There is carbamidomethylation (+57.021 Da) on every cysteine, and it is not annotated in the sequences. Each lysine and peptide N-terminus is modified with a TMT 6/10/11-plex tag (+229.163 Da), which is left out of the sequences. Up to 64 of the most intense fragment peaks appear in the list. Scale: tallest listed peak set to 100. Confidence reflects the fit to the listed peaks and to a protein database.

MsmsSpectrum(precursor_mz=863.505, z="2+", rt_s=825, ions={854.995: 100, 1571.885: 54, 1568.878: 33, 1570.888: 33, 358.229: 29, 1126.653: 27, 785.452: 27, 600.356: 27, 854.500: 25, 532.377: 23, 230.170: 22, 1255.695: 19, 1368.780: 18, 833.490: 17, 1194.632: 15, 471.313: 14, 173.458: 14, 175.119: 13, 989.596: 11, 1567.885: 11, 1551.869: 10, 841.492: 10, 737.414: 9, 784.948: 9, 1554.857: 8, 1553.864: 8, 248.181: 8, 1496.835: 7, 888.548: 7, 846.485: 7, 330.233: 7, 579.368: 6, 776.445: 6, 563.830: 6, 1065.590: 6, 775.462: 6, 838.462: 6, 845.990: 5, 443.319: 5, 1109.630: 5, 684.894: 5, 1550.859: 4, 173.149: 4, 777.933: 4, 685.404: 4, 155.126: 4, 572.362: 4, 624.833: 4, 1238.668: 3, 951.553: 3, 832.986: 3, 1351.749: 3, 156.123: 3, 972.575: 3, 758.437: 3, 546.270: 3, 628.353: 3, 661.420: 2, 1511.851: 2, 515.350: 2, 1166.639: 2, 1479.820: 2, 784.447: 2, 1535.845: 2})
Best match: QIEHTLNEKR [99%]
Modified residues: only the fixed ones; Theoretical neutral mass: 1724.9939 Da; Share of listed intensity explained: 59%; Bond coverage: 9 of 9; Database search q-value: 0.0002; Residues whose order the peaks leave open: none
Assigned peaks:
| m/z | ion |
|---|---|
| 175.119 | y1 |
| 532.377 | y2 |
| 661.420 | y3 |
| 775.462 | y4 |
| 888.548 | y5 |
| 989.596 | y6 |
| 1126.653 | y7 |
| 563.830 | y7^2+ |
| 1255.695 | y8 |
| 628.353 | y8^2+ |
| 1368.780 | y9 |
| 684.894 | y9^2+ |
| 358.229 | b1 |
| 471.313 | b2 |
| 600.356 | b3 |
| 737.414 | b4 |
| 838.462 | b5 |
| 951.553 | b6 |
| 1065.590 | b7 |
| 1194.632 | b8 |
| 776.445 | b9^2+ |
| 515.350 | y2-17 |
| 758.437 | y4-17 |
| 972.575 | y6-17 |
| 1109.630 | y7-17 |
| 1238.668 | y8-17 |
| 1351.749 | y9-17 |
| 330.233 | a1 |
| 443.319 | a2 |
| 572.362 | a3 |
| 1166.639 | a8 |
| 854.500 | prec-18^2+ |
| 854.995 | prec-17^2+ |
| 230.170 | cleaved tag |

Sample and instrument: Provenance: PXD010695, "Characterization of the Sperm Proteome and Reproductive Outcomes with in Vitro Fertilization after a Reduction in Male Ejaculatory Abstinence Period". Biological source: Homo sapiens. Experimental condition: material: sperm from semen; clinical group: normal. Protein cleavage by trypsin. Spectra were acquired by HCD fragmentation; the instrument was Orbitrap Fusion.